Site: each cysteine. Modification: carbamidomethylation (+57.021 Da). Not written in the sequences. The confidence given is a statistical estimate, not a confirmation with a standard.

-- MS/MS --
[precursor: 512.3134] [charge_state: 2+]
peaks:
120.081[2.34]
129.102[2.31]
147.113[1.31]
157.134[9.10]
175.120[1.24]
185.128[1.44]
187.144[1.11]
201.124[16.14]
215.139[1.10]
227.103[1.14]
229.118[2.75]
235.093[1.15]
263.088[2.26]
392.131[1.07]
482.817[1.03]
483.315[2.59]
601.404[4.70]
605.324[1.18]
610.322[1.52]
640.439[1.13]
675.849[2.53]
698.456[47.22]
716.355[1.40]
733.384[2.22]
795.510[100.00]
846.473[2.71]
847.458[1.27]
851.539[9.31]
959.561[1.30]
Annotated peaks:
y1: 175.120
internal TI-28: 187.144
a2: 201.124
internal TI: 215.139
b2: 229.118
y5: 601.404
y6: 698.456
y7: 795.510
Match: DLPPTILVR
Chance of being right: 99%
Modified residues: none; Error: -0.2 ppm; Matched intensity: 78%; Bond coverage: 4 of 8; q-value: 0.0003; Neutral mass: 1022.612 Da; Residues the ladder does not order: D1-L2, T5-V8

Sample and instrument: The study covers Spodoptera frugiperda and Trichoplusia ni. Experimental condition: strain: High Five; material: cells; extract: tryptic peptides, high pH reversed-phase prefractionated; method: MaxQuant Andromeda peak list, HCD FTMS. Digestion: trypsin. Note that fragments of known charge are reported as if singly charged.